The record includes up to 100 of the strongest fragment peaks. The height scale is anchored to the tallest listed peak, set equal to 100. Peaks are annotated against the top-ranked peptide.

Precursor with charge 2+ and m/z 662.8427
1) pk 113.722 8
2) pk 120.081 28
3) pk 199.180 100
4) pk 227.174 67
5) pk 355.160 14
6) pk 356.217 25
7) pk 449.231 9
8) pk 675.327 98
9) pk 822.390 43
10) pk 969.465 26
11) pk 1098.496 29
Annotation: 449.231 y4; 675.327 y6; 822.390 y7; 969.465 y8; 1098.496 y9; 227.174 b2; 356.217 b3; 199.180 a2; 355.160 int(PEQ); 120.081 Imm-F
Leading candidate: LLEFFPEQSSK (99%)
Intensity explained: 98% | Bond coverage: 5 of 10 | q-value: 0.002 | Protein's organism: Xenopus laevis | Cleavage: one end was not made by the enzyme

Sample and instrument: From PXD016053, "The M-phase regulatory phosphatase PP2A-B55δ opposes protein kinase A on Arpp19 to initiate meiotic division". Organism(s): Xenopus laevis. The proteins had been digested by trypsin. Data were collected on Q Exactive Plus.